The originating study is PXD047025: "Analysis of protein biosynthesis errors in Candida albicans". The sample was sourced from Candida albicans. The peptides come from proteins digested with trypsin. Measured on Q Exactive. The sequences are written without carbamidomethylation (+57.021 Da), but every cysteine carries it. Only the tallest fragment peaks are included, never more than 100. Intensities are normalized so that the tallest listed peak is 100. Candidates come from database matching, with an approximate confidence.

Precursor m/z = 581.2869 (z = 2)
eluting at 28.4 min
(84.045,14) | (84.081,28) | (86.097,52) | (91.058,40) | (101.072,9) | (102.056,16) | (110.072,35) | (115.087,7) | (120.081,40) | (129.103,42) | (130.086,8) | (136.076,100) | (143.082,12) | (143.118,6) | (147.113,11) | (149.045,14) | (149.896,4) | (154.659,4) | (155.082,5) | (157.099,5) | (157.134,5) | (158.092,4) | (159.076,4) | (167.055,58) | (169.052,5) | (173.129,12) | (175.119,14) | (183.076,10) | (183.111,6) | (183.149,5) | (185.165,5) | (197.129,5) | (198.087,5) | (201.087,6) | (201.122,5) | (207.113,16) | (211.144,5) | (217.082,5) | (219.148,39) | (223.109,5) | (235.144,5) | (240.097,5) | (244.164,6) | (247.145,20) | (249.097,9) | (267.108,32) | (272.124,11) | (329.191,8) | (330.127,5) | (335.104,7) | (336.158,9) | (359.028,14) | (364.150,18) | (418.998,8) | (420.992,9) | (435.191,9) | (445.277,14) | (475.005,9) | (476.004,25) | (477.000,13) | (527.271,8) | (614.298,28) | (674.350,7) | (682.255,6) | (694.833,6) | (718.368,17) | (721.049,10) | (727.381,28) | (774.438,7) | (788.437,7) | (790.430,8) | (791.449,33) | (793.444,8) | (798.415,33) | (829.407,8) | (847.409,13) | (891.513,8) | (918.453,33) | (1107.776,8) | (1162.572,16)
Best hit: (+42.01)-SAYALSQSHR (confidence 0.99)
Formula: C49H76N16O17; Calculated mass: 1160.5574 Da; Mass error: +1.6 ppm; Protein match: Serine hydroxymethyltransferase, cytosolic (SHM2, O13426)
Annotated peaks: 136.076 is immonium Y, 86.097 is immonium L/I, 110.072 is immonium H, 798.415 is y(7)+, 727.381 is y(6)+, 614.298 is y(5)+, 364.150 is b(3)+, 102.056 is a(1)+, 84.045 is immonium Q-NH3, 175.119 is y(1)+, 183.076 is b(2)-H2O+, 101.072 is immonium Q, 435.191 is b(4)+, 336.158 is a(3)+, 527.271 is y(4)+, 201.087 is b(2)+, 158.092 is y(1)-NH3+